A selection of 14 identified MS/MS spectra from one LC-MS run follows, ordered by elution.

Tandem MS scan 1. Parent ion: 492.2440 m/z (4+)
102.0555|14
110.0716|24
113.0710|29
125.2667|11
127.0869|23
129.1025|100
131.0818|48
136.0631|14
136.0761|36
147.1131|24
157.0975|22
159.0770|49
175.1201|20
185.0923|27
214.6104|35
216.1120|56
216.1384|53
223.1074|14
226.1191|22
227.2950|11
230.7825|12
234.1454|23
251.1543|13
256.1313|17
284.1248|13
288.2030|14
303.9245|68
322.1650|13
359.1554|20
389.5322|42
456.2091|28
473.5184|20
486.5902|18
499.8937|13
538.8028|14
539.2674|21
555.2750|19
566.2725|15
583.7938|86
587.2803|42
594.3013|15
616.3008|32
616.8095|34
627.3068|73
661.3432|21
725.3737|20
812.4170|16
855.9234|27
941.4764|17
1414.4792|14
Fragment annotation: 147.1131 is y(1), 234.1454 is y(2), 812.4170 is y(7), 941.4764 is y(8), 583.7938 is y(10)^2, 389.5322 is y(10)^3, 627.3068 is y(11)^2, 725.3737 is y(13)^2, 855.9234 is y(16)^2, 159.0770 is b(2), 256.1313 is b(3), 129.1025 is y(1)-H2O, 216.1384 is y(2)-H2O, 131.0818 is a(2), 359.1554 is PSSS internal, 456.2091 is PSSSP internal, 555.2750 is PSSSPV internal, 102.0555 is imm. E, 110.0716 is imm. H
Best hit: GTPSSSPVSPQESPKHESK (99%)
Calculated monoisotopic mass: 1964.9439 Da | Matched intensity: 50% | Protein's organism: Mus musculus | Neutral mass: 1964.947 Da

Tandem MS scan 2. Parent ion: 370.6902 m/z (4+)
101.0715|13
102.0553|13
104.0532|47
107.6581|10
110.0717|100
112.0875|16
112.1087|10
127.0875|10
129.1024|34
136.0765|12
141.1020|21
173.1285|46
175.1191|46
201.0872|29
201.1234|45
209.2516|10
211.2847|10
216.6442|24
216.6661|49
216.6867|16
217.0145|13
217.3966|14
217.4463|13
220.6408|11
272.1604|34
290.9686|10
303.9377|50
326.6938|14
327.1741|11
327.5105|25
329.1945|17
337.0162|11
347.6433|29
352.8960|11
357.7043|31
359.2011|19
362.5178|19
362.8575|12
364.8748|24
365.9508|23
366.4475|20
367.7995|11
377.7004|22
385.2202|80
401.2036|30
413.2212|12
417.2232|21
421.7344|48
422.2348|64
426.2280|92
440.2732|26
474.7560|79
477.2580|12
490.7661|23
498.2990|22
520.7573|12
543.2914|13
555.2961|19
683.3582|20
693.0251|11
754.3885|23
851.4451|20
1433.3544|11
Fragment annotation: 175.1191 is y(1), 440.2732 is y(3), 220.6408 is y(3)^2, 555.2961 is y(4), 683.3582 is y(5), 754.3885 is y(6), 377.7004 is y(6)^2, 851.4451 is y(7), 426.2280 is y(7)^2, 474.7560 is y(8)^2, 201.1234 is b(2), 272.1604 is b(3), 401.2036 is b(4), 417.2232 is y(7)-H2O^2, 173.1285 is a(2), 201.0872 is AE internal, 101.0715 is imm. Q, 102.0553 is imm. E, 104.0532 is imm. M, 110.0717 is imm. H, 112.0875 is imm. R-NH3
Best hit: TVAEMPPAQDHKR (99%)
Calculated monoisotopic mass: 1478.7300 Da | Matched intensity: 46% | Protein's organism: Mus musculus | Neutral mass: 1478.732 Da

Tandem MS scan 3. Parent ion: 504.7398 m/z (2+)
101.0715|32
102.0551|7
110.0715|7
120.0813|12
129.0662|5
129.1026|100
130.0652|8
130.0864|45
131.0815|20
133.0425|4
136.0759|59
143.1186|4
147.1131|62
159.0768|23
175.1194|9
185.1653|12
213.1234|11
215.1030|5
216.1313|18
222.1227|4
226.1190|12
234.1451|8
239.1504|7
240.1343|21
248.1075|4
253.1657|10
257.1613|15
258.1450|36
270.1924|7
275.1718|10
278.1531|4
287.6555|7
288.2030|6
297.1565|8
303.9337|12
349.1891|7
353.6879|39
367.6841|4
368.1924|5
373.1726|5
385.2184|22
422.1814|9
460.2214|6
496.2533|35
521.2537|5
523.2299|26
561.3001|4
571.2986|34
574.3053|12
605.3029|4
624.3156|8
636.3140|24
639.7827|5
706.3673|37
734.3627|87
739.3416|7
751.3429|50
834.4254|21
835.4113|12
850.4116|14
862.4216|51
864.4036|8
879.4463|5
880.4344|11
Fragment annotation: 175.1194 is y(1), 422.1814 is y(3), 523.2299 is y(4), 636.3140 is y(5), 751.3429 is y(6), 850.4116 is y(7), 159.0768 is b(2), 258.1450 is b(3), 373.1726 is b(4), 240.1343 is b(3)-H2O, 131.0815 is a(2), 133.0425 is imm. C(cam)
Best hit: SAVDLTC[Carbamidomethyl]SR (90%)
Calculated monoisotopic mass: 1007.4706 Da | Matched intensity: 21% | Protein's organism: Mus musculus | Neutral mass: 1007.465 Da
Probable second peptide in the scan: IRDWYQK (2+), giving 147.1131 is y(1), 270.1924 is b(2), 275.1718 is y(2), 385.2184 is b(3), 571.2986 is b(4), 624.3156 is y(4), 734.3627 is b(5), 739.3416 is y(5), 862.4216 is b(6)

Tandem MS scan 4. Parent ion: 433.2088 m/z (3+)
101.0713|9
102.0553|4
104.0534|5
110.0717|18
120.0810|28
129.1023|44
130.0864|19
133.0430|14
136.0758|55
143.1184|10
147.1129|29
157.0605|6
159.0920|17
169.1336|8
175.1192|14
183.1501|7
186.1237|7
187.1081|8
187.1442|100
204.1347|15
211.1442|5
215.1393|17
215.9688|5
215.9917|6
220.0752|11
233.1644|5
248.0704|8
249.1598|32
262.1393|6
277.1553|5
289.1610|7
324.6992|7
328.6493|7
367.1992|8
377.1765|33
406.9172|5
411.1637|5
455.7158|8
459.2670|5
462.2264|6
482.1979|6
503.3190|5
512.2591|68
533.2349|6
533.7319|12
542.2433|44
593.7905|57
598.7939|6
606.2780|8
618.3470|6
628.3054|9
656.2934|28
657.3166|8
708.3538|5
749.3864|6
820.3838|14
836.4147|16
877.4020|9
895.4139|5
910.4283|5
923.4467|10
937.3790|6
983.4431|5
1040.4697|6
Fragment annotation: 147.1129 is y(1), 262.1393 is y(2), 503.3190 is y(4), 618.3470 is y(5), 749.3864 is y(6), 836.4147 is y(7), 923.4467 is y(8), 462.2264 is y(8)^2, 542.2433 is y(9)^2, 598.7939 is y(10)^2, 215.1393 is b(2), 129.1023 is y(1)-H2O, 130.0864 is y(1)-NH3, 533.2349 is y(9)-H2O^2, 533.7319 is y(9)-NH3^2, 187.1442 is a(2), 104.0534 is imm. M, 133.0430 is imm. C(cam)
Best hit: TIC[Carbamidomethyl]SSMDKLDK (99%)
Calculated monoisotopic mass: 1296.6054 Da | Matched intensity: 37% | Protein's organism: Mus musculus | Neutral mass: 1296.605 Da

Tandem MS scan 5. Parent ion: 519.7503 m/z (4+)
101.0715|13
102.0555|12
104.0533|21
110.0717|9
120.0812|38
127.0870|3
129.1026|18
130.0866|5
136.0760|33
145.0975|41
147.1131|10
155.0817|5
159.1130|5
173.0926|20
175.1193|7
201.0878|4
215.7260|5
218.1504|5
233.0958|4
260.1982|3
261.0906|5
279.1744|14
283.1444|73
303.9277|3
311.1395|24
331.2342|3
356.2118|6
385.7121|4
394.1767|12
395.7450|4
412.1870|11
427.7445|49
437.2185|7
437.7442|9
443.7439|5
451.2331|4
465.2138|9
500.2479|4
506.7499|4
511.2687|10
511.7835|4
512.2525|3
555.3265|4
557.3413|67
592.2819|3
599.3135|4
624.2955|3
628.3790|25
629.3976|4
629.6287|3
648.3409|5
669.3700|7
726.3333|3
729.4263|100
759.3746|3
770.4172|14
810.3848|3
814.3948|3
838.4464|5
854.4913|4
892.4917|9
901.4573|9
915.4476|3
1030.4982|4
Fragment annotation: 147.1131 is y(1), 218.1504 is y(2), 331.2342 is y(3), 555.3265 is y(5), 669.3700 is y(6), 770.4172 is y(7), 385.7121 is y(7)^2, 901.4573 is y(8), 451.2331 is y(8)^2, 1030.4982 is y(9), 173.0926 is b(2), 915.4476 is b(8), 129.1026 is y(1)-H2O, 130.0866 is y(1)-NH3, 506.7499 is y(9)-H2O^2, 155.0817 is b(2)-H2O, 283.1444 is b(3)-H2O, 145.0975 is a(2), 101.0715 is imm. Q, 102.0555 is imm. E, 104.0533 is imm. M, 110.0717 is imm. H
Best hit: TAQDKIEEMEMTNSHLAK (99%)
Calculated monoisotopic mass: 2074.9663 Da | Matched intensity: 36% | Protein's organism: Mus musculus | Neutral mass: 2074.972 Da
Probable second peptide in the scan: FYTAPTAIR (2+), giving 175.1193 is y(1), 311.1395 is b(2), 412.1870 is b(3), 557.3413 is y(5), 628.3790 is y(6), 729.4263 is y(7), 892.4917 is y(8)

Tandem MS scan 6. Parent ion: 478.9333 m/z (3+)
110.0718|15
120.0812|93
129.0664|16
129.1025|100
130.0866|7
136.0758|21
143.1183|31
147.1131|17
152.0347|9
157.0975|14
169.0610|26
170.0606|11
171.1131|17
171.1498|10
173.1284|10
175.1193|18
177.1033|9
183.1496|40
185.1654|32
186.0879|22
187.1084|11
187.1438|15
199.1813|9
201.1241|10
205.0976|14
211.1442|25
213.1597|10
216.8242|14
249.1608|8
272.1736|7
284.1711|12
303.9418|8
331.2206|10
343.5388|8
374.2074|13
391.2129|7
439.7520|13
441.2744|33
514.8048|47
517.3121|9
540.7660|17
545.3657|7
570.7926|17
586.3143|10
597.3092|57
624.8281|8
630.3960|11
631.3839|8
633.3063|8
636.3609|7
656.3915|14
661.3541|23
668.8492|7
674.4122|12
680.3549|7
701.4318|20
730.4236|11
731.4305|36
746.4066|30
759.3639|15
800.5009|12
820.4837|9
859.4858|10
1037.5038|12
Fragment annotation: 175.1193 is y(1), 331.2206 is y(2), 540.7660 is y(8)^2, 597.3092 is y(9)^2, 661.3541 is y(10)^2, 136.0758 is imm. Y
Best hit: IKLWEVYGDRR (90%)
Calculated monoisotopic mass: 1433.7779 Da | Matched intensity: 12% | Protein's organism: Mus musculus | Neutral mass: 1433.778 Da

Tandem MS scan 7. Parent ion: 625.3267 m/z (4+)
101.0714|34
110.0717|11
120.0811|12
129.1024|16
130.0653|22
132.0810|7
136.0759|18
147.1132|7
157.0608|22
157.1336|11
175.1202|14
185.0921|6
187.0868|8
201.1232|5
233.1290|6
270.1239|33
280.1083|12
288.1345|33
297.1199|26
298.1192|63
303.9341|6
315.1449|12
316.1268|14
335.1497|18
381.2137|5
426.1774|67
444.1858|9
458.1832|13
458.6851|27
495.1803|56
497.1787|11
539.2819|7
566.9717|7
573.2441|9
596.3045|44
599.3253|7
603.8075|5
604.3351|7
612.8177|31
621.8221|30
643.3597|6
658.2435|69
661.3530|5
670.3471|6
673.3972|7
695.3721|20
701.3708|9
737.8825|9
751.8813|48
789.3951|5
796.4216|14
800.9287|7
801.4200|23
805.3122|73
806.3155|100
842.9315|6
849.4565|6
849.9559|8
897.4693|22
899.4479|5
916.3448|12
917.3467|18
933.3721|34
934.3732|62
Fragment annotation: 147.1132 is y(1), 381.2137 is y(3), 539.2819 is y(5), 596.3045 is y(6), 695.3721 is y(7), 796.4216 is y(8), 897.4693 is y(9), 621.8221 is b(11)^2, 670.3471 is b(12)^2, 751.8813 is b(13)^2, 801.4200 is b(14)^2, 129.1024 is y(1)-H2O, 612.8177 is b(11)-H2O^2, 842.9315 is b(15)-H2O^2, 661.3530 is PYVTTV internal, 110.0717 is imm. H, 120.0811 is imm. F, 136.0759 is imm. Y
Best hit: HKFRPSFPASSPYVTTVGGTSFK (90%)
Calculated monoisotopic mass: 2497.2754 Da | Matched intensity: 24% | Neutral mass: 2497.278 Da
Probable second peptide in the scan: EWQFYC[Carbamidomethyl]C[Carbamidomethyl]R (2+), giving 175.1202 is y(1), 316.1268 is b(2), 335.1497 is y(2), 444.1858 is b(3), 495.1803 is y(3), 658.2435 is y(4), 805.3122 is y(5), 933.3721 is y(6)

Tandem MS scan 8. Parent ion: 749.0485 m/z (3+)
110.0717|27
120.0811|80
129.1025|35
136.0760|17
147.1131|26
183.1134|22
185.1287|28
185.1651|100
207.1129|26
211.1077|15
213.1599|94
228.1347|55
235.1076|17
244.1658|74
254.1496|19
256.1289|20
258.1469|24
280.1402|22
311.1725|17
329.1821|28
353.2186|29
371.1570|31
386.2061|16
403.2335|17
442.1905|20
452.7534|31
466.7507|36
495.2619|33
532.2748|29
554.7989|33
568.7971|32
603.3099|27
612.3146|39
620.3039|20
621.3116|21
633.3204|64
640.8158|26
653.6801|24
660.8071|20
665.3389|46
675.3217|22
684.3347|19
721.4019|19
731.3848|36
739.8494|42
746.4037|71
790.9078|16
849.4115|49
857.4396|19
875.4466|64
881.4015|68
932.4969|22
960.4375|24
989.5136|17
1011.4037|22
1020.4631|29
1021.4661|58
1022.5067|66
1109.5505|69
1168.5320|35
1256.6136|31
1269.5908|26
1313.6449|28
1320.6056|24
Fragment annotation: 147.1131 is y(1), 403.2335 is y(3), 532.2748 is y(4), 633.3204 is y(5), 746.4037 is y(6), 875.4466 is y(7), 1022.5067 is y(8), 1109.5505 is y(9), 1256.6136 is y(10), 1313.6449 is y(11), 790.9078 is y(14)^2, 280.1402 is b(3), 665.3389 is b(6), 932.4969 is b(9), 466.7507 is b(9)^2, 989.5136 is b(10), 495.2619 is b(10)^2, 568.7971 is b(11)^2, 612.3146 is b(12)^2, 857.4396 is b(16)^2, 129.1025 is y(1)-H2O, 258.1469 is y(2)-NH3, 386.2061 is y(3)-NH3, 620.3039 is y(10)-NH3^2, 603.3099 is b(12)-H2O^2, 207.1129 is FS-CO internal, 228.1347 is GLG internal, 235.1076 is FS internal, 110.0717 is imm. H, 120.0811 is imm. F
Best hit: AAHKQEPGLGFSFELTEQQK (99%)
Calculated monoisotopic mass: 2244.1175 Da | Matched intensity: 48% | Protein's organism: Mus musculus | Neutral mass: 2244.124 Da

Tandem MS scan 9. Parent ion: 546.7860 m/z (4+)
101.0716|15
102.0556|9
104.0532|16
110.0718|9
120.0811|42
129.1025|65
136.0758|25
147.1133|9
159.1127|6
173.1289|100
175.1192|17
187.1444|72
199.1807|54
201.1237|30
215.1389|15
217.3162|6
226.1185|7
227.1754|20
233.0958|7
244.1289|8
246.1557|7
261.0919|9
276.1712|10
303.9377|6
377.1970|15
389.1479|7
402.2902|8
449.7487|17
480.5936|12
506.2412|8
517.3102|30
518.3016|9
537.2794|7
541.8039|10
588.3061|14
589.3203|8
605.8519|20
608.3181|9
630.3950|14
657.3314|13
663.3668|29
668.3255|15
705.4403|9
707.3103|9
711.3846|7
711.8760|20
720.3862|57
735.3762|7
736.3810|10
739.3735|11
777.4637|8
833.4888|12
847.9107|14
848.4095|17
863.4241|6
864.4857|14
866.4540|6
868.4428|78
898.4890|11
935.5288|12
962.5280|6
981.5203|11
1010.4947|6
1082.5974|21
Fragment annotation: 147.1133 is y(1), 898.4890 is y(7), 449.7487 is y(7)^2, 847.9107 is y(13)^2, 657.3314 is y(15)^3, 215.1389 is b(2), 129.1025 is y(1)-H2O, 244.1289 is y(2)-NH3, 588.3061 is b(5)-NH3, 735.3762 is b(6)-NH3, 187.1444 is a(2), 101.0716 is imm. Q, 102.0556 is imm. E, 110.0718 is imm. H, 120.0811 is imm. F, 136.0758 is imm. Y, 848.4095 is y(13)^2 iso1
Best hit: TIFKDFYELEPHKFQNK (90%)
Calculated monoisotopic mass: 2183.1051 Da | Matched intensity: 31% | Neutral mass: 2183.115 Da
Probable second peptide in the scan: SLNDKFASFIDKVR (3+), giving 175.1192 is y(1), 201.1237 is b(2), 517.3102 is y(4), 630.3950 is y(5), 777.4637 is y(6), 863.4241 is b(8), 935.5288 is y(8), 1010.4947 is b(9), 1082.5974 is y(9)

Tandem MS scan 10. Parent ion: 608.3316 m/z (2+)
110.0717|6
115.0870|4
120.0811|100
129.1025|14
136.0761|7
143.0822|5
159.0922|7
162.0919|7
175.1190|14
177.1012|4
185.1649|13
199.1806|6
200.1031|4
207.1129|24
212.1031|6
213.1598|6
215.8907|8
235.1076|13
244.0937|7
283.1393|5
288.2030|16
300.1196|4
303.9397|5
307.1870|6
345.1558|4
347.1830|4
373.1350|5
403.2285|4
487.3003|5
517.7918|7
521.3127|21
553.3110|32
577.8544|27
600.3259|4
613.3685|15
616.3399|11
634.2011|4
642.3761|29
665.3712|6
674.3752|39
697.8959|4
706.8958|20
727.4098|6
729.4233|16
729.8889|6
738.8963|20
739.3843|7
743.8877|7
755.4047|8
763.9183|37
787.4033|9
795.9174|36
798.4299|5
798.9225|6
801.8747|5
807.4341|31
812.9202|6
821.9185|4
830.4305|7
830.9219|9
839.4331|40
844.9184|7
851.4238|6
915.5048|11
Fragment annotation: 175.1190 is y(1), 487.3003 is y(5), 616.3399 is y(6), 729.4233 is y(7), 915.5048 is y(8), 143.0822 is b(2), 600.3259 is b(6), 212.1031 is b(3)-H2O, 283.1393 is b(4)-H2O, 115.0870 is a(2), 159.0922 is imm. W
Best hit: AASAWLEAGLAR (90%)
Calculated monoisotopic mass: 1214.6408 Da | Matched intensity: 11% | Protein's organism: Mus musculus | Neutral mass: 1214.649 Da

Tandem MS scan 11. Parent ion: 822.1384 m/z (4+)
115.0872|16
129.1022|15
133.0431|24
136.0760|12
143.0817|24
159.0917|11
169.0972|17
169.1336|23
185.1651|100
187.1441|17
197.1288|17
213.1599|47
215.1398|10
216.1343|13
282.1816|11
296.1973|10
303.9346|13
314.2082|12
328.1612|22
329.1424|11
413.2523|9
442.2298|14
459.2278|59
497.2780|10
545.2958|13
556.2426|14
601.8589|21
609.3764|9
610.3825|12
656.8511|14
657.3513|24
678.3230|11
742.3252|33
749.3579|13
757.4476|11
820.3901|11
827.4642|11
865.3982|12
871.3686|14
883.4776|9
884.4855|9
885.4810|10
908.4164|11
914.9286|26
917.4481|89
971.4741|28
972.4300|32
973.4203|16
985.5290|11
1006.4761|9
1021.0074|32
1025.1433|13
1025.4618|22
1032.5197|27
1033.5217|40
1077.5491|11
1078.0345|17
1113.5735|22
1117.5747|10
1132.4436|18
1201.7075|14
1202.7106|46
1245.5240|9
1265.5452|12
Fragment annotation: 556.2426 is y(4), 742.3252 is y(5), 871.3686 is y(6), 1132.4436 is y(8), 1245.5240 is y(9), 213.1599 is b(2), 314.2082 is b(3), 757.4476 is b(7), 914.9286 is b(17)^2, 971.4741 is b(18)^2, 1021.0074 is b(19)^2, 1077.5491 is b(20)^2, 129.1022 is y(1)-H2O, 678.3230 is y(5)-CH4SO, 908.4164 is y(7)-CH4SO, 296.1973 is b(3)-H2O, 185.1651 is a(2), 133.0431 is imm. C(cam), 136.0760 is imm. Y, 159.0917 is imm. W
Best hit: LVTISKDPYEAC[Carbamidomethyl]DGAHALVIC[Carbamidomethyl]TEWDM[Oxidation]FK (90%)
Calculated monoisotopic mass: 3284.5192 Da | Matched intensity: 35% | Protein's organism: Mus musculus | Neutral mass: 3284.524 Da

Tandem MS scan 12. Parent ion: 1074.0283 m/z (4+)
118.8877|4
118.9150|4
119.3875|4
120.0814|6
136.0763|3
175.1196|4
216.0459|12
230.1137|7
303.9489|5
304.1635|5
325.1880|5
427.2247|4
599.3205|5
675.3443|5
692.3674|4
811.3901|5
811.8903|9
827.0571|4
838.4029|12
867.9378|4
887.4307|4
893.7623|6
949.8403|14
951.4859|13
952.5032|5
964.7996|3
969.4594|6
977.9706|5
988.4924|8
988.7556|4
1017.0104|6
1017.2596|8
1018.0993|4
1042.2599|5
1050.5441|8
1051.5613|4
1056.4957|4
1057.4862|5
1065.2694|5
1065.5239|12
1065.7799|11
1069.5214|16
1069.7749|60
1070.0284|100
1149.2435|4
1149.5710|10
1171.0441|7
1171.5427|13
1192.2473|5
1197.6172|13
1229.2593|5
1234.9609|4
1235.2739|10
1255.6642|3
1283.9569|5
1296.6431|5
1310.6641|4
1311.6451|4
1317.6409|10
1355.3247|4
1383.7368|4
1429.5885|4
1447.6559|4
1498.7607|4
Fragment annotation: 175.1196 is y(1), 304.1635 is y(2), 675.3443 is y(5), 838.4029 is y(6), 951.4859 is y(7), 1050.5441 is y(8), 1197.6172 is y(9), 599.3205 is y(9)^2, 1383.7368 is y(11), 692.3674 is y(11)^2, 1498.7607 is y(12), 1310.6641 is y(23)^2, 949.8403 is y(25)^3, 1149.2435 is y(30)^3, 1192.2473 is y(31)^3, 1283.9569 is y(33)^3, 1317.6409 is y(34)^3, 1355.3247 is y(35)^3, 230.1137 is b(2), 977.9706 is b(17)^2, 325.1880 is b(3)-H2O, 427.2247 is b(4)-NH3, 1429.5885 is b(12)-NH3, 969.4594 is b(17)-NH3^2, 1069.5214 is precursor-H2O^4, 1069.7749 is precursor-NH3^4, 120.0814 is imm. F, 136.0763 is imm. Y, 1070.0284 is precursor-NH3^4 iso1, 1149.5710 is y(30)^3 iso1
Best hit: QTITFQEC[Carbamidomethyl]AHDDARPALPSTQQLSVDSVFVLYNKEER (90%)
Calculated monoisotopic mass: 4292.0808 Da | Matched intensity: 64% | Protein's organism: Mus musculus | Neutral mass: 4292.084 Da

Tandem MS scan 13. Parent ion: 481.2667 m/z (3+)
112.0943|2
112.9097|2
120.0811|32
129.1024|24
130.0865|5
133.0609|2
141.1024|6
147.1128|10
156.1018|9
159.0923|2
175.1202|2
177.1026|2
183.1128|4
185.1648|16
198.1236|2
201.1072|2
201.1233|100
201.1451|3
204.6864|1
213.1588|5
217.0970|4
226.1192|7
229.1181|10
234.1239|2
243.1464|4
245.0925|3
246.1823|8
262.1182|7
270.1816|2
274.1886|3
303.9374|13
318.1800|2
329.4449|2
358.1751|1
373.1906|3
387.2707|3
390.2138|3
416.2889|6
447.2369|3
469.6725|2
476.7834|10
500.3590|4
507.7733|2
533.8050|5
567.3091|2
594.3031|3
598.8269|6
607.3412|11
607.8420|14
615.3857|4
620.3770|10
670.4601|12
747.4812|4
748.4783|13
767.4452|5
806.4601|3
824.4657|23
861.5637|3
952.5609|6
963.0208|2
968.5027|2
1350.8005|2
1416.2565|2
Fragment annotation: 147.1128 is y(1), 246.1823 is y(2), 416.2889 is y(4), 620.3770 is y(6), 767.4452 is y(7), 824.4657 is y(8), 952.5609 is y(9), 476.7834 is y(9)^2, 533.8050 is y(10)^2, 607.3412 is y(11)^2, 229.1181 is b(2), 129.1024 is y(1)-H2O, 130.0865 is y(1)-NH3, 598.8269 is y(11)-NH3^2, 358.1751 is b(3)-H2O, 201.1233 is a(2), 185.1648 is LV-CO internal, 213.1588 is LV internal, 234.1239 is FN-CO internal, 243.1464 is NK internal, 262.1182 is FN internal, 270.1816 is GLV internal, 318.1800 is FGL internal, 390.2138 is FNK internal, 447.2369 is FNKG internal, 120.0811 is imm. F, 607.8420 is y(11)^2 iso1
Best hit: DIFNKGFGFGLVK (99%)
Calculated monoisotopic mass: 1440.7765 Da | Matched intensity: 71% | Protein's organism: Mus musculus | Neutral mass: 1440.778 Da

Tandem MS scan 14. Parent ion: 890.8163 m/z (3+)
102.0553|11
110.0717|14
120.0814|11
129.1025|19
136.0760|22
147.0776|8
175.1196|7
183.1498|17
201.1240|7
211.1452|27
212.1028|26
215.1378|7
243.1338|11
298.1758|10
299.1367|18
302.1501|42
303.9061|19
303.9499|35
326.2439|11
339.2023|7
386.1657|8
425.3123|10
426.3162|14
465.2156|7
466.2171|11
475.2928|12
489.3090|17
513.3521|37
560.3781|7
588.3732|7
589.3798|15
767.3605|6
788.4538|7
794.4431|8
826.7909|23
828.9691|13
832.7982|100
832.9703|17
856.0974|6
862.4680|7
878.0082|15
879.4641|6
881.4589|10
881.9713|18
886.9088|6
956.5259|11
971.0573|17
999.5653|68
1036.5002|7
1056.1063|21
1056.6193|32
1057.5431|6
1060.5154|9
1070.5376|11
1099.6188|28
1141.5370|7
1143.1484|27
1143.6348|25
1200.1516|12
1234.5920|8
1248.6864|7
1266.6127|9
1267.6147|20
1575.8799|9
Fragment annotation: 956.5259 is y(9), 878.0082 is y(17)^2, 971.0573 is y(19)^2, 999.5653 is y(20)^2, 1056.1063 is y(21)^2, 1099.6188 is y(22)^2, 1143.1484 is y(23)^2, 1200.1516 is y(24)^2, 1248.6864 is y(25)^2, 832.7982 is y(25)^3, 386.1657 is b(4), 129.1025 is y(1)-H2O, 147.0776 is a(2), 299.1367 is SPN internal
Best hit: SSPNSSLGSVVNSLSGLKLDNILSGPK (90%)
Calculated monoisotopic mass: 2669.4236 Da | Matched intensity: 34% | Protein's organism: Mus musculus | Neutral mass: 2669.427 Da

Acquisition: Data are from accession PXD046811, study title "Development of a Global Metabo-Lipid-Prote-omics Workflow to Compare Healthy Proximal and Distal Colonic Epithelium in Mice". Taxonomy: Mus musculus. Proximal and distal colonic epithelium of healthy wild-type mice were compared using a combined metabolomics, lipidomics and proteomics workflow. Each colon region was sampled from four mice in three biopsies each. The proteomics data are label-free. Digested with trypsin. Acquired on Q Exactive HF-X with HCD.